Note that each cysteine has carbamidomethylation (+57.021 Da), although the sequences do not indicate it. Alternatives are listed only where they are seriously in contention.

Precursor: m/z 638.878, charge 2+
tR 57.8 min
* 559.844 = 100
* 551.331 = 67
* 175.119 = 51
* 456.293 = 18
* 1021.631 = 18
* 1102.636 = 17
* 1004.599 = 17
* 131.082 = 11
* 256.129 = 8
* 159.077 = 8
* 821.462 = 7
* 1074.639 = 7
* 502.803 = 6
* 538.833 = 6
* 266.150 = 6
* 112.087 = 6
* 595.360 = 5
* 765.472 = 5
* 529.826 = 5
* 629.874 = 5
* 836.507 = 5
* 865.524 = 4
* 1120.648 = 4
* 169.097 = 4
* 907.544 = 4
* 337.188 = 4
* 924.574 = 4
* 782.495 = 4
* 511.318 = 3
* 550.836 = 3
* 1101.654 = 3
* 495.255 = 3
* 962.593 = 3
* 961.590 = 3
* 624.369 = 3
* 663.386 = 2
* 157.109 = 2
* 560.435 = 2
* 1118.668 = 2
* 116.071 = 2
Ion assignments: 175.119 y1 +R; 456.293 y4 +PLA; 782.495 y7 +GLR; 924.574 y9 +AA; 1021.631 y10 +P; 511.318 y10++; 559.844 y11++ +P; 595.360 y12++ +A; 159.077 b2 +SA; 256.129 b3 +P; 495.255 b6 +PAA; 821.462 b9 +GLR; 1102.636 b12 +PLA; 157.109 y1-H2O; 765.472 y7-NH3; 836.507 y8-NH3; 907.544 y9-NH3; 1004.599 y10-NH3; 502.803 y10-NH3++; 1101.654 y11-NH3; 551.331 y11-NH3++; 131.082 a2; 1074.639 a12; 629.874 parent-H2O++; 169.097 int(AP); 266.150 int(APP); 337.188 int(APPA); 112.087 R-NH3 immonium
Suggested sequence: SAPPAAGLRPLAR
Estimated probability: 0.99
Intensity explained: 91%; Bonds covered: 7 of 12; Protein: Uncharacterized protein (LtaPh_3663500, A0A640KWH9); Taxon: Leishmania tarentolae; Precursor neutral mass: 1275.741 Da; Residues whose order the peaks leave open: G7-R9, P10-A12

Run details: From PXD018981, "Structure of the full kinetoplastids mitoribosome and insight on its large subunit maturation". The study's record names Leishmania tarentolae and Trypanosoma cruzi cruzi. The proteins underwent trypsin digestion. Run on Q Exactive.